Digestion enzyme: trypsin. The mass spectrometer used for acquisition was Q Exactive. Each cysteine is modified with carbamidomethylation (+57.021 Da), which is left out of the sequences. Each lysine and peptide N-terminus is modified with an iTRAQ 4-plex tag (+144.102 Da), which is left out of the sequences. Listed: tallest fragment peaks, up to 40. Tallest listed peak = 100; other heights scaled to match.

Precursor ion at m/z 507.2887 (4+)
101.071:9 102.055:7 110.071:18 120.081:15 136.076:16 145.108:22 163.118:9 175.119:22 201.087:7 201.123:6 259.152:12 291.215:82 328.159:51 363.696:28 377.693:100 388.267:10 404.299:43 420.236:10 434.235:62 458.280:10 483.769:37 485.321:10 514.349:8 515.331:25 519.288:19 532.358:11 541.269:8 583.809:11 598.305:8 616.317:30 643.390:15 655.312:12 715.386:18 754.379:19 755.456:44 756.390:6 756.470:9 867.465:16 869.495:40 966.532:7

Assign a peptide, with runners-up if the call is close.
* MQHNVLVAEVTQQLK (very high, 99%)

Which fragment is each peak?
b5++: 377.693
y1+: 291.215
b6++: 434.235
b4++: 328.159
y2+: 404.299
b7++: 483.769
y3-NH3+: 515.331
whole tag: 145.108
b5+: 754.379
b8++: 519.288
immonium H: 110.071
b6+: 867.465
y4-NH3+: 643.390
b4+: 655.312
b9++: 583.809
y3+: 532.358
immonium Q: 101.071
b3+: 541.269
y3-H2O+: 514.349
b7+: 966.532
internal-AE: 201.087
immonium E: 102.055
internal-VT: 201.123

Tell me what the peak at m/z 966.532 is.
The signal at m/z 966.532 corresponds to b7+, namely the first 7 residues (MQHNVLV), charge 1+.

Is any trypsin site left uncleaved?
Zero missed sites.

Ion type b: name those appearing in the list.
b3, b4, b5, b6, b7, b8 and b9.

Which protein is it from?
Cullin-3 (Cul3, Q9JLV5), residues 717 to 731 (shared; other genes: 1).